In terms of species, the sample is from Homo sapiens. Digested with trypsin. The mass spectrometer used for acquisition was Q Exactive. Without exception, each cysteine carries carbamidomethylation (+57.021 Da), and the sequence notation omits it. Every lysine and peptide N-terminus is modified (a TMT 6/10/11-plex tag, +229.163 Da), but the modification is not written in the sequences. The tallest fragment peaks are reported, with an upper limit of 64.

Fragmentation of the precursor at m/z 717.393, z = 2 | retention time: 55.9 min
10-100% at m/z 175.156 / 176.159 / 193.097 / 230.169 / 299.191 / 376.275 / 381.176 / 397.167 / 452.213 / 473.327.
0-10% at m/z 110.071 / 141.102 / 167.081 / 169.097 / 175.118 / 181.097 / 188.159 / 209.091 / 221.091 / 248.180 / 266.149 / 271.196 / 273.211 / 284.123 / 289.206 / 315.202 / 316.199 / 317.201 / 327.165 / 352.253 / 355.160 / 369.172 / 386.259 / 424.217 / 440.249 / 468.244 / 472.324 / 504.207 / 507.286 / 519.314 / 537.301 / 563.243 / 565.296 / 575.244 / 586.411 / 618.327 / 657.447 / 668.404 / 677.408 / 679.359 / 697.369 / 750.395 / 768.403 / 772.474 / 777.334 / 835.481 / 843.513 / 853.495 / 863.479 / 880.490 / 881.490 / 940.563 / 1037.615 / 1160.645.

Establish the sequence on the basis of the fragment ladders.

Precursor record: m/z 717.393 | charge 2+ | neutral mass 1432.771 Da.

y series | from C-terminus | start H2O + H+ (19.018):
y1 376.275: +357.257 = K(+229.16)
y2 473.327: +97.052 = P
y3 586.411: +113.084 = L/I
y4 657.447: +71.036 = A
y5 772.474: +115.027 = D
y6 843.513: +71.039 = A
y7 940.563: +97.050 = P
y8 1037.615: +97.052 = P
The last y ion falls 396.16 short of MH+, which corresponds to S(+79.97) with the terminal +229.16

b ladder from the N-terminus, baseline proton = 1.007:
b1 397.167: +396.160 = S(+79.97) with the terminal +229.16
b ion 777.334: +380.167 = residues not identified by this step

Match = S[Phospho]PPADAIPK, mass (calc.) = 1432.773 Da. Caveat: nothing in these steps tells L from I.

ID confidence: firm
Fragment annotation: 376.275: y1 | 473.327: y2 | 586.411: y3 | 657.447: y4 | 772.474: y5 | 843.513: y6 | 940.563: y7 | 1037.615: y8 | 519.314: y8 2+ | 397.167: b1 | 777.334: b5 | 679.359: b5-H3PO4 | 750.395: b6-H3PO4 | 863.479: b7-H3PO4 | 369.172: a1 | 668.404: precursor-H3PO4 2+ | 266.149: internal-PPA | 284.123: internal-PAD | 355.160: internal-PADA | 381.176: internal-PPAD | 452.213: internal-PPADA | 468.244: internal-PADAI | 565.296: internal-PPADAI | 230.169: tag ion